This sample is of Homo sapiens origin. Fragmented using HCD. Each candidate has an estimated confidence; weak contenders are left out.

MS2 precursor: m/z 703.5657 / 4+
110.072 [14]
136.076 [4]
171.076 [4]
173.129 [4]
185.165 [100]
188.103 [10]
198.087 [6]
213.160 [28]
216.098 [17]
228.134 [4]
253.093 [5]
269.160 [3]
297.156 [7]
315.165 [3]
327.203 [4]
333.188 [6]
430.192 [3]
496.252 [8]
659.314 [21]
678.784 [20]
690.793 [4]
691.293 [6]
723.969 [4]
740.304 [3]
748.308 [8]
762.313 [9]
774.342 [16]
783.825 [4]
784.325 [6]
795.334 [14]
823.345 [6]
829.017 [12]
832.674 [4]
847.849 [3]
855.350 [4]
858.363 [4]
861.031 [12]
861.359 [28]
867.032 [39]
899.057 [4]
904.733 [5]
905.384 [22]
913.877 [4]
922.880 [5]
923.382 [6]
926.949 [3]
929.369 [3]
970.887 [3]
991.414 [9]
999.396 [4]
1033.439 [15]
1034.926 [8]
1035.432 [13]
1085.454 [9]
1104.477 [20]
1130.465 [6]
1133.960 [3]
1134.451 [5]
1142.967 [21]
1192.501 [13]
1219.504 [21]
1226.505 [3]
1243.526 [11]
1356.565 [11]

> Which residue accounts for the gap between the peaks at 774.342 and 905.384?
Between the peaks lies a gap of 131.042, matching methionine (M), for which the residue mass is 131.040.

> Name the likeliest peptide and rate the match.
* VINTVDTSHEDMIHDAQMDYYGTR (confident)

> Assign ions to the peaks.
  185.165 a_2
  867.032 y_22^3+
  213.160 b_2
  905.384 y_7
  1142.967 y_19^2+
  1219.504 y_10
  659.314 y_5
  1104.477 y_9
  678.784 y_11^2+
  216.098 internal NT
  774.342 y_6
  1033.439 y_8
  795.334 y_20^3+
  110.072 imm. H
  1035.432 y_17^2+ 13C
  1192.501 y_20^2+
  829.017 y_21^3+
  1356.565 y_11
  188.103 internal NT-CO
  991.414 y_16^2+
  762.313 y_19^3+
  1085.454 y_18^2+
  496.252 y_4
  1034.926 y_17^2+
  297.156 internal NTV-H2O
  333.188 y_3
  923.382 y_15^2+ 13C
  198.087 internal NT-H2O
  922.880 y_15^2+
  253.093 internal HD
  1134.451 y_19-NH3^2+
  904.733 y_23^3+
  136.076 imm. Y
  228.134 internal IN
  327.203 b_3
  723.969 y_18^3+
  858.363 y_14^2+
  913.877 y_15-H2O^2+
  315.165 internal NTV
  1133.960 y_19-H2O^2+
  430.192 internal NTVD

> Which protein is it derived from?
Protein SEC13 homolog (SEC13, P55735), residues 4 to 27.

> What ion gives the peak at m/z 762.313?
m/z 762.313 = y_19^3+; the last 19 residues (DTSHEDMIHDAQMDYYGTR), charge 3+.